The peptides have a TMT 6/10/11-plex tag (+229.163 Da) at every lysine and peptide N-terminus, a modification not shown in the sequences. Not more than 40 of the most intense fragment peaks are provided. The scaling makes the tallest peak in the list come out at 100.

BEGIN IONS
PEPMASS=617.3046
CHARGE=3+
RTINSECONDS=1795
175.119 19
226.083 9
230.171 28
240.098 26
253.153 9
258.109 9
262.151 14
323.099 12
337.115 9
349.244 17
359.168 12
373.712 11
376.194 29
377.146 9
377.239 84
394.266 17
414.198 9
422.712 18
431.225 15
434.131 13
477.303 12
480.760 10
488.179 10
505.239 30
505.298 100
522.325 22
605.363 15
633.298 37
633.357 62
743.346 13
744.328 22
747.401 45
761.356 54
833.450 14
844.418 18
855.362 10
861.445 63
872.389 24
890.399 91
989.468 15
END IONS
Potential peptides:
#1 FQQNNVEQQENSR, firm, 99%
Modified residues: only the fixed ones; Formula: C73[13C]4H121N24[15N]O28; Error: +0.1 ppm; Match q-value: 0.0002; Observed mass: 1848.892 Da; Residues whose order the peaks leave open: none
Identified fragments: 505.298 -> b2, 890.399 -> y7, 377.239 -> b1, 861.445 -> b5, 633.357 -> b3, 761.356 -> y6, 747.401 -> b4, 633.298 -> y5, 505.239 -> y4, 376.194 -> y3, 230.171 -> intact tag, 240.098 -> int EQ-H2O, 872.389 -> y7-H2O, 744.328 -> y6-NH3, 175.119 -> y1, 844.418 -> b5-NH3, 349.244 -> a1, 989.468 -> y8, 605.363 -> a3, 262.151 -> y2, 833.450 -> a5, 743.346 -> y6-H2O, 477.303 -> a2, 359.168 -> y3-NH3, 258.109 -> int EQ

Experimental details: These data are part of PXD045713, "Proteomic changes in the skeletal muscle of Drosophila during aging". Derived from Drosophila melanogaster. Proteolytic enzyme: trypsin. The peptide ions were fragmented by HCD; the mass spectrometer was Orbitrap Fusion.